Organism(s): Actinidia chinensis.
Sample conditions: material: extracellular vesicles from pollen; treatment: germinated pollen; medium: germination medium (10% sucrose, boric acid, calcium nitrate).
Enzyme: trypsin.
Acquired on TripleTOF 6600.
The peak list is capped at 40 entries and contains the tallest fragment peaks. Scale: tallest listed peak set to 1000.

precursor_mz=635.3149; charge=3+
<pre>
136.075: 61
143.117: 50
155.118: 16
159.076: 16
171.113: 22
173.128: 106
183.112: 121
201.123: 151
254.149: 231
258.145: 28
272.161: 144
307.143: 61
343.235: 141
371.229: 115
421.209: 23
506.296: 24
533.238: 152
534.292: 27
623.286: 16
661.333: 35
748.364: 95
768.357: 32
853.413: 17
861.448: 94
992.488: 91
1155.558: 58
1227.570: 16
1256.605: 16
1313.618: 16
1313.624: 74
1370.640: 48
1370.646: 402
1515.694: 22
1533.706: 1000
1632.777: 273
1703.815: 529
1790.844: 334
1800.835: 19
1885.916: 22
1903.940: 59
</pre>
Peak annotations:
m/z 136.08: immonium Y
m/z 143.12: int(AV-CO)
m/z 159.08: int(SA)
m/z 171.11: int(AV)
m/z 173.13: a2
m/z 183.11: b2-H2O
m/z 201.12: b2
m/z 254.15: b3-H2O
m/z 258.15: int(SAV)
m/z 272.16: b3
m/z 307.14: y2
m/z 343.24: a4
m/z 371.23: b4
m/z 421.21: int(SAVY)
m/z 506.30: a5
m/z 533.24: y4
m/z 534.29: b5
m/z 661.33: y5
m/z 748.36: y6
m/z 861.45: y7
m/z 992.49: y8
m/z 1155.56: y9
m/z 1256.61: y10
m/z 1313.62: y11
m/z 1370.65: y12
m/z 1515.69: y13-H2O
m/z 1533.71: y13
m/z 1632.78: y14
m/z 1703.82: y15
m/z 1790.84: y16
m/z 1903.94: prec
Best match: LSAVYGGTYMLSKPEC[Carbamidomethyl]K (0.99)
PTMs: carbamidomethylation on C16 | Formula: C84H134N20O26S2 | Calculated mass: 1902.9220 Da | Error: +0.5 ppm | Measured neutral mass: 1902.923 Da